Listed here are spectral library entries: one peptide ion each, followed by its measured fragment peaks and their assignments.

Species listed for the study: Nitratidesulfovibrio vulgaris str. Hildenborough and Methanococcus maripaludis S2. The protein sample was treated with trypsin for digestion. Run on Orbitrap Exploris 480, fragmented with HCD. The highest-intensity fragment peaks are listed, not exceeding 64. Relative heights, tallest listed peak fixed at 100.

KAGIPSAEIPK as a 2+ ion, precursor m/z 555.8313
(101.108,2) "a1"
(110.071,9)
(120.081,4)
(129.102,23) "y1-H2O"
(147.113,5) "y1"
(159.078,3)
(175.119,10)
(185.165,51)
(186.088,5)
(187.072,2)
(200.138,3) "b2"
(213.160,10)
(226.156,6) "y2-H2O"
(244.166,34) "y2"
(270.110,5) "int. SAE-H2O"
(288.120,6) "int. SAE"
(325.224,4)
(328.188,6)
(342.251,9) "a4"
(357.251,3) "y3"
(370.247,13) "b4"
(385.173,11) "int. PSAE"
(395.217,5)
(427.209,3)
(442.244,5)
(470.264,5)
(480.738,31)
(498.257,14) "int. PSAEI"
(538.315,4)
(544.249,3)
(547.320,2) "precursor-NH3++"
(572.254,3)
(579.336,15)
(595.787,2)
(597.333,2)
(598.357,3)
(604.796,21)
(631.310,4)
(631.801,4)
(640.314,30)
(668.359,3)
(688.822,10)
(689.317,12)
(689.810,3)
(694.363,11)
(697.827,100)
(701.284,3)
(712.364,3)
(727.373,3)
(738.365,3)
(739.398,2)
(741.415,42) "y7"
(747.363,23)
(754.413,13) "b8"
(816.319,3)
(823.406,20)
(825.454,6)
(839.503,4) "a9"
(867.496,19) "b9"
(887.355,3)
(911.521,8) "y9"
(960.470,15)
(982.564,11) "y10"
(1107.535,6)
Conf.: firm, 99%

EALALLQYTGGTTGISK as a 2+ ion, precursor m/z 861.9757
(110.072,8)
(120.081,7)
(129.103,16) "y1-H2O"
(136.076,7) "imm Y"
(147.113,7) "y1"
(157.134,6) "int. AL-CO"
(173.092,8) "a2"
(175.120,6)
(183.077,6) "b2-H2O"
(185.129,17) "int. AL"
(199.182,8) "int. LL-CO"
(201.088,33) "b2"
(227.177,6) "int. LL"
(234.146,20) "y2"
(242.151,6) "int. LQ"
(256.167,8) "int. ALA"
(268.166,8)
(274.188,4)
(296.162,25) "b3-H2O"
(298.214,11) "int. LAL"
(314.172,56) "b3"
(339.205,6)
(357.215,7) "a4"
(367.199,34) "b4-H2O"
(369.252,10) "int. ALAL"
(382.236,7)
(385.210,71) "b4"
(404.252,13) "y4"
(427.258,10)
(453.273,16)
(470.300,21) "a5"
(480.284,19) "b5-H2O"
(498.295,51) "b5"
(505.301,13) "y5"
(541.349,6)
(547.777,5) "y11-H2O++"
(566.363,6)
(583.383,7) "a6"
(593.370,6) "b6-H2O"
(606.350,7) "y6"
(611.381,15) "b6"
(626.355,6)
(663.371,14) "y7"
(720.392,49) "y8"
(739.443,6) "b7"
(748.341,7)
(789.424,5)
(803.435,5) "y9-H2O"
(821.440,71) "y9"
(879.424,5)
(885.484,5) "b8-NH3"
(902.496,6) "b8"
(966.489,9) "y10-H2O"
(984.504,100) "y10"
(1077.531,5)
(1094.553,16) "y11-H2O"
(1095.537,47) "y11-NH3"
(1112.563,91) "y11"
(1190.609,7)
(1207.648,7) "y12-H2O"
(1208.622,5) "y12-NH3"
(1225.647,99) "y12"
(1338.732,37) "y13"
(1409.771,17) "y14"
Conf.: firm, 99%

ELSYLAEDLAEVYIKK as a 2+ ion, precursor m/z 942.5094
(129.103,45) "y1-H2O"
(136.076,60) "imm Y"
(143.118,9)
(147.113,13) "y1"
(171.113,10)
(215.140,38) "a2"
(223.108,16) "int. SY-CO"
(225.124,9) "b2-H2O"
(235.146,7)
(243.135,27) "b2"
(249.160,8) "int. YL-CO"
(251.103,19) "int. SY"
(275.208,21) "y2"
(277.156,7) "int. YL"
(294.146,12)
(312.156,43) "b3-H2O"
(330.167,26) "b3"
(334.177,27)
(346.178,7) "int. LSY-H2O"
(364.188,18) "int. LSY"
(388.293,13) "y3"
(429.208,16)
(435.225,7) "int. SYLA"
(447.225,18)
(457.210,14)
(465.235,12) "a4"
(475.220,46) "b4-H2O"
(493.231,19) "b4"
(546.257,7)
(551.358,34) "y4"
(564.268,8)
(578.322,11) "a5"
(588.304,15) "b5-H2O"
(606.316,10) "b5"
(650.428,15) "y5"
(659.342,8) "b6-H2O"
(696.392,8) "y12++"
(728.346,7)
(777.930,7) "y13++"
(778.430,7) "y13++ M+1"
(779.470,15) "y6"
(821.443,12) "y14++"
(850.508,26) "y7"
(891.410,7)
(930.485,7)
(933.489,9)
(934.007,14)
(963.592,18) "y8"
(1004.498,10)
(1031.535,11)
(1059.542,8)
(1078.617,32) "y9"
(1133.080,19)
(1134.064,7)
(1197.126,13)
(1207.661,54) "y10"
(1209.643,10)
(1278.697,100) "y11"
(1391.784,36) "y12"
(1393.763,7)
(1554.842,7) "y13"
(1555.850,9) "y13 M+1"
(1641.886,10) "y14"
(1642.865,10)
Conf.: firm, 99%

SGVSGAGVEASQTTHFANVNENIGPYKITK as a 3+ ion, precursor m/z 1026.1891
(114.043,8)
(114.055,31)
(129.103,10) "y1-H2O"
(145.062,7) "b2"
(199.109,10)
(244.130,33) "b3"
(273.122,8) "int. SGAG"
(313.152,8) "b4-H2O"
(331.163,18) "b4"
(342.138,9)
(344.195,11)
(357.179,7) "int. ENI"
(360.146,10)
(370.175,9) "b5-H2O"
(372.189,14)
(388.184,11) "b5"
(409.220,10)
(410.224,10)
(431.227,22) "a6"
(441.211,22) "b6-H2O"
(459.222,26) "b6"
(498.233,22) "b7-H2O"
(516.243,13) "b7"
(587.318,14) "a8"
(597.300,12) "b8-H2O"
(615.312,18) "b8"
(744.354,9) "b9"
(749.456,10) "y6"
(806.481,36) "y7"
(916.140,7)
(919.571,8) "y8"
(922.993,8) "y16++"
(923.482,8)
(939.480,9)
(945.147,20) "y27+++"
(973.496,9) "y17++"
(1008.459,12)
(1009.432,48)
(1017.508,10)
(1017.994,9)
(1020.172,11) "precursor-H2O+++"
(1020.501,23) "precursor-NH3+++"
(1024.046,9) "y18++"
(1033.606,13) "y9"
(1088.564,8)
(1131.587,35) "y20++"
(1158.597,10) "y21-NH3++"
(1159.080,9)
(1167.090,47) "y21++"
(1222.615,15) "y22-H2O++"
(1231.613,90) "y22++"
(1233.101,10)
(1276.688,15) "y11"
(1281.144,29) "y23++"
(1300.665,9) "y24-H2O++"
(1301.186,16)
(1301.640,20)
(1309.658,100) "y24++"
(1345.174,30) "y25++"
(1365.176,10) "y26-NH3++"
(1373.688,44) "y26++"
(1375.169,9)
(1408.691,14) "y27-NH3++"
(1417.202,52) "y27++"
Conf.: firm, 99%

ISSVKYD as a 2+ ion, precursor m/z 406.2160
(125.109,2)
(129.092,2)
(129.103,100)
(130.087,2)
(134.046,2) "y1"
(136.076,7) "imm Y"
(147.113,4)
(155.120,2)
(157.099,2)
(159.114,2)
(173.129,27) "a2"
(175.072,2) "int. SS"
(175.120,2)
(183.114,3) "b2-H2O"
(185.167,2)
(201.124,17) "b2"
(209.141,1)
(218.151,1)
(228.171,15) "int. VK"
(230.079,1)
(247.146,3)
(249.163,2)
(256.131,9) "int. SSV-H2O"
(270.147,2) "b3-H2O"
(274.142,3) "int. SSV"
(292.168,3) "int. KY"
(296.126,2)
(297.110,4) "y2"
(310.179,2)
(315.202,5) "int. SVK"
(349.188,4)
(359.175,1)
(366.217,1)
(384.229,1)
(391.238,2) "int. VKY"
(402.236,11) "int. SSVK"
(411.226,3)
(425.205,44) "y3"
(450.271,2)
(460.258,3)
(478.268,13) "int. SVKY"
(504.319,1)
(516.310,2)
(516.814,2)
(524.271,8) "y4"
(529.306,4)
(537.307,4)
(547.289,9)
(565.301,23)
(574.321,2)
(575.288,1)
(581.333,2)
(593.299,1) "y5-H2O"
(597.308,1)
(598.301,4)
(600.413,1)
(611.306,22) "y5"
(645.293,3)
(662.316,3)
(680.329,5) "y6-H2O"
(696.362,2)
(698.338,55) "y6"
(708.318,2)
(713.397,2)
Conf.: firm, 99%

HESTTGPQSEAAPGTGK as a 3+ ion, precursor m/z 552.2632
(102.055,5) "imm E"
(110.072,10) "imm H"
(115.087,14)
(129.103,14) "y1-H2O"
(130.087,6) "y1-NH3"
(136.076,5)
(147.113,23) "y1"
(155.082,4) "int. GP"
(172.108,5)
(189.088,4) "int. ST"
(204.136,4) "y2"
(217.083,7) "int. ES"
(226.119,17) "int. PQ"
(230.133,6) "y5++"
(240.135,13) "int. AAP"
(249.161,39)
(252.111,4)
(258.146,51)
(260.612,3)
(267.110,11) "b2"
(276.157,100)
(277.156,49)
(283.141,6) "int. GPQ"
(288.121,3) "int. SEA"
(293.113,5)
(295.140,3) "int. PQS-H2O"
(298.128,6) "b6-H2O++"
(313.151,4) "int. PQS"
(355.662,5) "b7++"
(362.204,4) "y4"
(364.172,8)
(406.198,28)
(419.690,8) "b8++"
(421.204,7)
(439.221,47)
(441.248,9) "y5-H2O"
(454.201,12) "b9-H2O++"
(455.189,4) "b4"
(459.258,74) "y5"
(463.206,8) "b9++"
(504.248,4)
(512.760,5) "y11-H2O++"
(513.251,9) "y11-NH3++"
(517.266,4)
(518.722,5) "b10-H2O++"
(520.215,4)
(521.765,6) "y11++"
(530.295,22) "y6"
(534.297,9)
(538.228,8) "b5-H2O"
(556.240,12) "b5"
(569.238,4)
(577.238,5)
(585.261,3) "a6"
(595.249,20) "b6-H2O"
(601.333,35) "y7"
(613.260,67) "b6"
(730.377,15) "y8"
(799.396,4) "y9-H2O"
(817.408,33) "y9"
(838.373,12) "b8"
(907.393,5) "b9-H2O"
(928.452,7)
(945.459,3) "y10"
Conf.: firm, 99%